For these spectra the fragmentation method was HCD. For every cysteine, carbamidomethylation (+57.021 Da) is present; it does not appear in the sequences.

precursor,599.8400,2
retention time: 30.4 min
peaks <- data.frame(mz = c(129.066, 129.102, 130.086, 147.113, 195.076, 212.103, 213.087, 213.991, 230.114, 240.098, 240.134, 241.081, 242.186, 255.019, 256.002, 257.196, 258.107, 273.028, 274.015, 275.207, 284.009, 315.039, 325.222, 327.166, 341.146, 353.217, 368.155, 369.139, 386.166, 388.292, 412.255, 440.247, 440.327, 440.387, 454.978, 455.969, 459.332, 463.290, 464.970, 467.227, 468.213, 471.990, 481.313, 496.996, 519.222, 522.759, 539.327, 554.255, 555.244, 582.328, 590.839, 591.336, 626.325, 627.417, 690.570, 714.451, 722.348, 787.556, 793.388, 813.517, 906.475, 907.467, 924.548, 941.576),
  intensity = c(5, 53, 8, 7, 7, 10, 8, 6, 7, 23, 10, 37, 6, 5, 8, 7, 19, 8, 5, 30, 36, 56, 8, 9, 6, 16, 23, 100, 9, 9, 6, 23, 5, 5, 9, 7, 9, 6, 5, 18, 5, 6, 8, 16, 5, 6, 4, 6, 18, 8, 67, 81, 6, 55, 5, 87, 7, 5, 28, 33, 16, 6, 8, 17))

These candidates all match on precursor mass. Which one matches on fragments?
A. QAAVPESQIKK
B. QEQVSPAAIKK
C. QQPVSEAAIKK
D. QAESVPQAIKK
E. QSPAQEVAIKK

Selected: B, QEQVSPAAIKK. Count the b and y ions that match: 3 for A, 10 for B, 4 for C, 4 for D and 4 for E.

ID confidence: very strong, 99%
Interpreted peaks:
129.102,y1-H2O
130.086,y1-NH3
147.113,y1
230.114,a2
240.098,b2-H2O
240.134,int PAA
241.081,b2-NH3
242.186,int IK
257.196,y2-H2O
258.107,b2
275.207,y2
327.166,int SPAA
353.217,int PAAI
368.155,b3-H2O
369.139,b3-NH3
386.166,b3
388.292,y3
459.332,y4
467.227,b4-H2O
468.213,b4-NH3
481.313,int PAAIK
554.255,b5-H2O
555.244,b5-NH3
590.839,prec-H2O^2+
591.336,prec-NH3^2+
627.417,y6
714.451,y7
722.348,b7-H2O
793.388,b8-H2O
813.517,y8
906.475,b9-H2O
924.548,y9-NH3
941.576,y9